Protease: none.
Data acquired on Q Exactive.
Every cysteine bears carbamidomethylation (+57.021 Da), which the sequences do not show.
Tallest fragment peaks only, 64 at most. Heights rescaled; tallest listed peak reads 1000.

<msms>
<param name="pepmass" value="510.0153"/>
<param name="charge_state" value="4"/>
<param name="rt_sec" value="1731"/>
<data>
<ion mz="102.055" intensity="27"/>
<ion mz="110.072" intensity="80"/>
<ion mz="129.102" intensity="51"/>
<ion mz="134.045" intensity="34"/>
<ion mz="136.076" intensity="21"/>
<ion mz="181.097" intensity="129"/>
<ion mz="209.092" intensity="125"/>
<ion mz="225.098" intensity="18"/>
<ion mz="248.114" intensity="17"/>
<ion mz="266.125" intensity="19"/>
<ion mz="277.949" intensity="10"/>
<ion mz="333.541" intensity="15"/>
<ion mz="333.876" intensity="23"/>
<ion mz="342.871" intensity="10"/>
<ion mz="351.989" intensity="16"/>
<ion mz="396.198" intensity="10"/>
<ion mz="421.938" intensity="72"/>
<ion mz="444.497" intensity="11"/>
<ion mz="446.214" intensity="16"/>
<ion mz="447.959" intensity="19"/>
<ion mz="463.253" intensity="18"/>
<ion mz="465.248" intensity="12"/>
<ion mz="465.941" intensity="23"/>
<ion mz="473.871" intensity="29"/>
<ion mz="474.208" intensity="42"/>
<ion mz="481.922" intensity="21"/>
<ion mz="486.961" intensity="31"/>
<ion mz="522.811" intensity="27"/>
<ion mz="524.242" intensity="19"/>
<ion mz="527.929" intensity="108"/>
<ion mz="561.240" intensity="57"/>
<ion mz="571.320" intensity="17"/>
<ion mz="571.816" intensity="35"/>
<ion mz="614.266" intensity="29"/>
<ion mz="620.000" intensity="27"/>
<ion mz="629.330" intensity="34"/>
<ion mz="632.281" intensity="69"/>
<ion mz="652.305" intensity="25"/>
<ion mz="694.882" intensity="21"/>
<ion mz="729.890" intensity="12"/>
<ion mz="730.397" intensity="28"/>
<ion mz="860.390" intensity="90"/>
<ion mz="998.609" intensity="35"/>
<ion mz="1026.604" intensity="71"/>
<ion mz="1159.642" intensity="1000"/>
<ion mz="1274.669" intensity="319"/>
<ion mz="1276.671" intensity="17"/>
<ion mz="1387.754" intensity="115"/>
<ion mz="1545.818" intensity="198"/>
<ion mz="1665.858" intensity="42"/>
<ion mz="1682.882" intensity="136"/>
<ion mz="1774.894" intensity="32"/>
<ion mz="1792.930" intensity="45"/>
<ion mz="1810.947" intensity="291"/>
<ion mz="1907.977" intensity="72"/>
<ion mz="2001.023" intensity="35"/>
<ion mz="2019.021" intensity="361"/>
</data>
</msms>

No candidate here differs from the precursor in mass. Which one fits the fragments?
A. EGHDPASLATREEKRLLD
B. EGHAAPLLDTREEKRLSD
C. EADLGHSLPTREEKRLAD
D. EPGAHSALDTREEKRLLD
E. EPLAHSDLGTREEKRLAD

Candidate D, EPGAHSALDTREEKRLLD. Matched b and y ions by option: 3 for A, 2 for B, 2 for C, 10 for D and 3 for E.

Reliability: 0.99
Identified fragments: y(1) 134.045; y(9) 1159.642; y(10) 1274.669; y(11) 1387.754; y(11)^3 463.253; y(12)^2 729.890; y(13) 1545.818; y(14) 1682.882; y(16) 1810.947; y(17) 1907.977; y(9)-18^2 571.320; y(9)-17^2 571.816; y(10)-17^2 629.330; y(14)-17 1665.858; y(16)-18 1792.930; b(2)-18 209.092; b(5)-18 474.208; b(6)-18 561.240; b(7)-18 632.281; b(9)-18 860.390; a(1) 102.055; internal HS 225.098; internal GAH 266.125; imm. H 110.072